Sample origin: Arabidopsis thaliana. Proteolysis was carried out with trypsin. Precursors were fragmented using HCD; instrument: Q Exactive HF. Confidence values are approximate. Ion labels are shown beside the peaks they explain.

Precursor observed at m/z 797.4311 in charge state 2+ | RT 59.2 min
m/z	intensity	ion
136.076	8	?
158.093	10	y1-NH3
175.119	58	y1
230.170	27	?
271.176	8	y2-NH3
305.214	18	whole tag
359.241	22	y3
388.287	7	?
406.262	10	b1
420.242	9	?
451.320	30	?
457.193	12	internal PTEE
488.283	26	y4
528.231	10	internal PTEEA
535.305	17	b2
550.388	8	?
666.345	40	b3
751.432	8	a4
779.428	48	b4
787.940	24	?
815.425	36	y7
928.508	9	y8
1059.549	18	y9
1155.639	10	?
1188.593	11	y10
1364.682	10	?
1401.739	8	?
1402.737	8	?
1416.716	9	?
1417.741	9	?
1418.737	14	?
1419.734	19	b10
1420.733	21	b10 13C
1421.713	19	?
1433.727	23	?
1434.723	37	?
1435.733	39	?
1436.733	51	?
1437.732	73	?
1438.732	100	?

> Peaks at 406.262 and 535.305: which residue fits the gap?
Between the peaks lies a gap of 129.043, matching glutamate (E), for which the residue mass is 129.043.

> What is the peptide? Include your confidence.
(+304.21)-TEMIPTEEALR, 0.99

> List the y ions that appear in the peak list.
y1, y3, y4, y7, y8, y9 and y10.

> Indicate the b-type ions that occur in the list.
b1, b2, b3, b4 and b10.

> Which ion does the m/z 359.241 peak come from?
m/z 359.241 is labelled y3, which refers to the last 3 residues (ALR), charge 1+.